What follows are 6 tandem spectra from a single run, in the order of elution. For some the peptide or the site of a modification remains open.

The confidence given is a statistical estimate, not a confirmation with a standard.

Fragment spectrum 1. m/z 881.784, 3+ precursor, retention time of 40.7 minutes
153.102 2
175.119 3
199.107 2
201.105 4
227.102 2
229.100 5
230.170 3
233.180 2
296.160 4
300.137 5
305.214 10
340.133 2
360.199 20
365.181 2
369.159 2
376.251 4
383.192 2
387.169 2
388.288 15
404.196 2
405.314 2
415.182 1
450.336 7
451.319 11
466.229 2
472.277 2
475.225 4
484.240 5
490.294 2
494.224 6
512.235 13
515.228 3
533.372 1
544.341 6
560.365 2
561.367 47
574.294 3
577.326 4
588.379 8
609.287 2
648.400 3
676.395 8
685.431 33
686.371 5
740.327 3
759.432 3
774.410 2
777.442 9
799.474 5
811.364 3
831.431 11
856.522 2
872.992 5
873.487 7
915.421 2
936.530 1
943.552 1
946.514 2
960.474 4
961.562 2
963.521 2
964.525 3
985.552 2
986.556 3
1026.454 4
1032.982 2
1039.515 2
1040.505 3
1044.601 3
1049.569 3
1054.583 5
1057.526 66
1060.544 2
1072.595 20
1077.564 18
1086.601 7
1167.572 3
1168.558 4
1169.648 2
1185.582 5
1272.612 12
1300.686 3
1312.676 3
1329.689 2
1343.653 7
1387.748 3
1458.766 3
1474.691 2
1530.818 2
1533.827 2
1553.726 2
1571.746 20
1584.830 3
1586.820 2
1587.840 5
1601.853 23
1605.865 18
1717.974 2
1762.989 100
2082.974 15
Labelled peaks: 175.119 is y1 +R, 360.199 is y3 +GQ, 475.225 is y4 +D, 574.294 is y5 +V, 774.410 is y7 +SL, 831.431 is y8 +G, 960.474 is y9 +E, 1057.526 is y10 +P, 1185.582 is y11 +Q, 1272.612 is y12 +S, 1343.653 is y13 +A, 1474.691 is y14 +M, 1571.746 is y15 +P, 2082.974 is y20, 561.367 is b2 +K[TMTpro]Q, 856.522 is b5 +PPT, 943.552 is b6 +S, 472.277 is b6++, 1072.595 is b7 +E, 1169.648 is b8 +P, 1300.686 is b9 +M, 686.371 is b10++ +A, 1458.766 is b11 +S, 1586.820 is b12 +Q, 1039.515 is y10-H2O, 1040.505 is y10-NH3, 1167.572 is y11-H2O, 1168.558 is y11-NH3, 1553.726 is y15-H2O, 1032.982 is y20-H2O++, 544.341 is b2-NH3, 1054.583 is b7-H2O, 405.314 is a1, 533.372 is a2, 1044.601 is a7, 199.107 is internal PT, 201.105 is internal PM-CO, 227.102 is internal EP, 229.100 is internal PM, 296.160 is internal PPT, 300.137 is internal PMA, 383.192 is internal PPTS, 387.169 is internal PMAS, 415.182 is internal PTSE, 484.240 is internal PEGSL, 512.235 is internal PPTSE, 515.228 is internal PMASQ, 609.287 is internal PPTSEP, 305.214 is intact tag
Interpretation: K[TMTpro]QPPTSEPMASQPEGSLVDGQR - 0.98
Backbone bonds with an ion: 16 of 21; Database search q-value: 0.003; Taxon: Rattus norvegicus; Precursor neutral mass: 2642.330 Da

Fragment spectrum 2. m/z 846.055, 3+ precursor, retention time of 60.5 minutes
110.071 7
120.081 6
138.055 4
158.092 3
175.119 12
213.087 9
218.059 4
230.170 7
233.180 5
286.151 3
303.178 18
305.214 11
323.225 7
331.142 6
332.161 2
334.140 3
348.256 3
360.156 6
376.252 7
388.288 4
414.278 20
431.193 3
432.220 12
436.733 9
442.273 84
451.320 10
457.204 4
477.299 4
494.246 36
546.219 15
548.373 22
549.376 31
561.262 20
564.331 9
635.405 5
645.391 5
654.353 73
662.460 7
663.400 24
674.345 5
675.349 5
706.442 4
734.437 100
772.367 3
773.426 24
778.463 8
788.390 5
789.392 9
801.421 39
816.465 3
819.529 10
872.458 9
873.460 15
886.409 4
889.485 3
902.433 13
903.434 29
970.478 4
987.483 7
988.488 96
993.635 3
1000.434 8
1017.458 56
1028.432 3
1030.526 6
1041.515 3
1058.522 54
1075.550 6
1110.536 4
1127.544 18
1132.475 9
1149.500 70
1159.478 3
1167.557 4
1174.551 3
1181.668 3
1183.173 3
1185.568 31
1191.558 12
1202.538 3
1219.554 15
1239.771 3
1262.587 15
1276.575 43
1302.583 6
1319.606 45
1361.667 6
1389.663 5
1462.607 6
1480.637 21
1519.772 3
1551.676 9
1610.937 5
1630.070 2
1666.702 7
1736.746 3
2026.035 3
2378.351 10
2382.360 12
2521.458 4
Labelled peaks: 175.119 is y1 +R, 303.178 is y2 +Q, 432.220 is y3 +E, 561.262 is y4 +E, 674.345 is y5 +I, 788.390 is y6 +N, 902.433 is y7 +N, 1017.458 is y8 +N[Deamidated], 442.273 is b1 +[TMTpro]-H, 654.353 is b3 +PD, 801.421 is b4 +F, 872.458 is b5 +A, 436.733 is b5++, 987.483 is b6 +D, 494.246 is b6++, 1058.522 is b7 +A, 158.092 is y1-NH3, 286.151 is y2-NH3, 1000.434 is y8-NH3, 414.278 is a1, 773.426 is a4, 1030.526 is a7, 331.142 is internal C[Carbamidomethyl]GL, 334.140 is internal DFA, 360.156 is internal PDF, 431.193 is internal PDFA, 457.204 is internal N[Deamidated]NNI, 546.219 is internal PDFAD, 110.071 is imm. H, 120.081 is imm. F, 305.214 is intact tag
Interpretation: [TMTpro]-HPDFADAC[Carbamidomethyl]GLMN[Deamidated]NNIEEQR - 0.98
Backbone bonds with an ion: 14 of 18; Taxon: Rattus norvegicus; Precursor neutral mass: 2535.143 Da

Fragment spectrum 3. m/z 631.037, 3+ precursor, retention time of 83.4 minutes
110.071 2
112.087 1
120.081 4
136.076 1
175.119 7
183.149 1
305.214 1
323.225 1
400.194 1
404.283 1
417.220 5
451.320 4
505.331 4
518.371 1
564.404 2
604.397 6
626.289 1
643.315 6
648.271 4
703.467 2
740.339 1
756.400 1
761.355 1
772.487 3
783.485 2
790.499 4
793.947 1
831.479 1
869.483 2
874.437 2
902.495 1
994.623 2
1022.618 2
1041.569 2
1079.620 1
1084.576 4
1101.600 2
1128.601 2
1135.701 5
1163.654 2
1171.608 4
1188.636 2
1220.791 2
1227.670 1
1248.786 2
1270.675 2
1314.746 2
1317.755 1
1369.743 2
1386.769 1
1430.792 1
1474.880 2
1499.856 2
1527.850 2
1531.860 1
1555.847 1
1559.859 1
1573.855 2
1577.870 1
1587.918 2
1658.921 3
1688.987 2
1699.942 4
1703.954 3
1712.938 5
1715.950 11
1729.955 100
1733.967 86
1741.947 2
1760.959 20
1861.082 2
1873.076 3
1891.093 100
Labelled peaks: nothing assigned
Interpretation: not identified
Precursor neutral mass: 1890.089 Da

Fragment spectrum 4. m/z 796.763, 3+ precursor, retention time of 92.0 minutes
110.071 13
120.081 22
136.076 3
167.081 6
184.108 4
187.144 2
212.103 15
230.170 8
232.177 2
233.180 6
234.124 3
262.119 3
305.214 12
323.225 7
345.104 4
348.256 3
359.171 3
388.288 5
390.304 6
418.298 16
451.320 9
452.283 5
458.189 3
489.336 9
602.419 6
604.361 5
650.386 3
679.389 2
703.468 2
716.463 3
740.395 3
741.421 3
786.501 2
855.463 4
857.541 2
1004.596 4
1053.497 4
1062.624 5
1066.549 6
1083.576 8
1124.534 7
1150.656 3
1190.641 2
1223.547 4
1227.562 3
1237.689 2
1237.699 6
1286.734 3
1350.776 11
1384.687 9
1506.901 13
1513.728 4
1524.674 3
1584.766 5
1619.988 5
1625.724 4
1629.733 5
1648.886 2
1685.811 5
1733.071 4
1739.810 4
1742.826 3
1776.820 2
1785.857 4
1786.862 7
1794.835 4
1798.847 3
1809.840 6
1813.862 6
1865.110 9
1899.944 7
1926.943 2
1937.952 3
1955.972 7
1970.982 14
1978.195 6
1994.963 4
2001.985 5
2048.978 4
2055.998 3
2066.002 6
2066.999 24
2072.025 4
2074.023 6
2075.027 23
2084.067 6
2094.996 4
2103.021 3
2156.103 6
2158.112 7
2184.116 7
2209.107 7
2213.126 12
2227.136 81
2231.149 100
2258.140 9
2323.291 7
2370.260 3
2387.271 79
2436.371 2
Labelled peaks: nothing assigned
Interpretation: not identified
Precursor neutral mass: 2387.267 Da

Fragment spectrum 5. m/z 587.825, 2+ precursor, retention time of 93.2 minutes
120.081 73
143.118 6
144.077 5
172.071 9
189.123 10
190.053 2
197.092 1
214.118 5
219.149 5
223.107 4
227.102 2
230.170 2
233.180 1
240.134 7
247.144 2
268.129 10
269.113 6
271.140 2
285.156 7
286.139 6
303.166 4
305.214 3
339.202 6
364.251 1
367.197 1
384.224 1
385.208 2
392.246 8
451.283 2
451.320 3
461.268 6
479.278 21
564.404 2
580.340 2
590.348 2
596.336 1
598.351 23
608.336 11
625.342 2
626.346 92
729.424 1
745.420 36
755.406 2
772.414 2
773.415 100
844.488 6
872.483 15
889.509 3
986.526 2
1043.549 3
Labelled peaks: 189.123 is y2 +GL, 303.166 is y3 +N, 392.246 is b1 +[TMTpro]-S, 479.278 is b2 +S, 626.346 is b3 +F, 773.415 is b4 +F, 872.483 is b5 +V, 986.526 is b6 +N, 1043.549 is b7 +G, 285.156 is y3-H2O, 286.139 is y3-NH3, 384.224 is y4-H2O, 385.208 is y4-NH3, 461.268 is b2-H2O, 608.336 is b3-H2O, 755.406 is b4-H2O, 364.251 is a1, 451.283 is a2, 598.351 is a3, 745.420 is a4, 844.488 is a5, 144.077 is internal NG-CO, 172.071 is internal NG, 214.118 is internal VN, 219.149 is internal FV-CO, 247.144 is internal FV, 271.140 is internal VNG, 120.081 is imm. F, 305.214 is intact tag
Interpretation: [TMTpro]-SSFFVNGL - 0.99
Backbone bonds with an ion: 7 of 7; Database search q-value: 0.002; Taxon: Rattus norvegicus; Precursor neutral mass: 1173.635 Da

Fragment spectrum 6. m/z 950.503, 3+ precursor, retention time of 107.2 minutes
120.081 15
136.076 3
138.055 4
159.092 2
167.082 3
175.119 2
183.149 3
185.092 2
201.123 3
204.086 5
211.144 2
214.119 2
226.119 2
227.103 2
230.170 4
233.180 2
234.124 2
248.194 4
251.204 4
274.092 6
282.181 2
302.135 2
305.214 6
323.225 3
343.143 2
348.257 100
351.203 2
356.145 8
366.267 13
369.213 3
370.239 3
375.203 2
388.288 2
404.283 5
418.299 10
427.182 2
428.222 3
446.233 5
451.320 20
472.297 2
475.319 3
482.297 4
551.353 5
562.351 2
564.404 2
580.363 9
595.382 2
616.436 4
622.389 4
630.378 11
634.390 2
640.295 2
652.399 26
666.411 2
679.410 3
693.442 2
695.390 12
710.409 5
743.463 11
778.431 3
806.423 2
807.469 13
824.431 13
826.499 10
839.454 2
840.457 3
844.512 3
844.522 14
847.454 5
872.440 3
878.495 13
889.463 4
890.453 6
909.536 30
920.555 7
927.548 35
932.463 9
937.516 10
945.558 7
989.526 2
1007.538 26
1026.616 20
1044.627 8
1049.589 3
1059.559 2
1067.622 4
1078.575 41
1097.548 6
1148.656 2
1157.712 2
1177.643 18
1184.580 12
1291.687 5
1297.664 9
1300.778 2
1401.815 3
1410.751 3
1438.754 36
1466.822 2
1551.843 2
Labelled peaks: 451.320 is y1 +K[TMTpro], 580.363 is y2 +E, 695.390 is y3 +D, 824.431 is y4 +E, 937.516 is y5 +L, 1097.548 is y6 +C[Carbamidomethyl], 1184.580 is y7 +S, 1297.664 is y8 +L, 1410.751 is y9 +I, 404.283 is b1 +[TMTpro]-V, 551.353 is b2 +F, 652.399 is b3 +T, 878.495 is b5 +PE, 1007.538 is b6 +E, 1078.575 is b7 +A, 1177.643 is b8 +V, 1291.687 is b9 +N, 1438.754 is b10 +F, 1551.843 is b11 +I, 562.351 is y2-H2O, 806.423 is y4-H2O, 634.390 is b3-H2O, 989.526 is b6-H2O, 356.145 is internal PEE, 375.203 is internal NFI, 427.182 is internal PEEA, 640.295 is internal PEEAVN, 120.081 is imm. F, 305.214 is intact tag
Interpretation: [TMTpro]-VFTPEEAVNFILSC[Carbamidomethyl]LEDEK[TMTpro] isolated at M+1 - 0.99
Backbone bonds with an ion: 17 of 18; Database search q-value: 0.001; Taxon: Rattus norvegicus; Precursor neutral mass: 2848.487 Da (M+1 peak)

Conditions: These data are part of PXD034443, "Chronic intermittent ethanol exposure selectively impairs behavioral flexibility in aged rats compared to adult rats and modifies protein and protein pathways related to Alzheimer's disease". The sample was taken from Rattus norvegicus. Sample details: material: hippocampus; time: aged (70 weeks old at start); tmt mix: ethanol gavage and water gavage rats; fraction: 11. The proteins underwent trypsin digestion. Data were collected on Q Exactive HF.